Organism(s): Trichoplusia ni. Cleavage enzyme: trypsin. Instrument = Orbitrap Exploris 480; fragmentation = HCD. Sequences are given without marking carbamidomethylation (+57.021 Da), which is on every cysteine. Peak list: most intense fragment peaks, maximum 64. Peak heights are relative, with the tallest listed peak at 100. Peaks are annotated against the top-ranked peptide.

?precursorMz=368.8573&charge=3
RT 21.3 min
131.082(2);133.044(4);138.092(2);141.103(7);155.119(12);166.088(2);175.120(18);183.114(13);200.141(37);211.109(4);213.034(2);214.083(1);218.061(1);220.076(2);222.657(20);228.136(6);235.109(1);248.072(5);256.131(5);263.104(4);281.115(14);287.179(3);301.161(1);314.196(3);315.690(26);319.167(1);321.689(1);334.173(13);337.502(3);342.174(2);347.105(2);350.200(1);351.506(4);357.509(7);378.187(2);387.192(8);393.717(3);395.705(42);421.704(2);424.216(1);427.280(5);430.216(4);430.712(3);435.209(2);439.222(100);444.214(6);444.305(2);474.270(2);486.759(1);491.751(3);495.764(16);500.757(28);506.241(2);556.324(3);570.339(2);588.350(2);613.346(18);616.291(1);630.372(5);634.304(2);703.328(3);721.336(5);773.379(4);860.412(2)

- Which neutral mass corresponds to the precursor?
  1103.550 Da, which is the difference m/z − 1.00728 multiplied by 3.

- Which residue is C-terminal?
  Arginine, i.e. R.

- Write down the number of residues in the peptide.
  9 residues long.

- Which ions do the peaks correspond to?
  175.120 → y1 +R
444.305 → y3 +LR
222.657 → y3²⁺
287.179 → y4²⁺ +E
630.372 → y5 +G
315.690 → y5²⁺
395.705 → y6²⁺ +C
439.222 → y7²⁺ +S
495.764 → y8²⁺ +L
228.136 → b2 +NL
314.196 → y2-NH3
427.280 → y3-NH3
556.324 → y4-NH3
613.346 → y5-NH3
773.379 → y6-NH3
387.192 → y6-NH3²⁺
860.412 → y7-NH3
430.216 → y7-H2O²⁺
430.712 → y7-NH3²⁺
486.759 → y8-H2O²⁺
211.109 → b2-NH3
200.141 → a2
218.061 → internal CG
220.076 → internal SC-CO
248.072 → internal SC
347.105 → internal CGE
133.044 → immonium C(cam)

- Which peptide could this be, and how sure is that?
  {"NLSCGELRR": "99%"}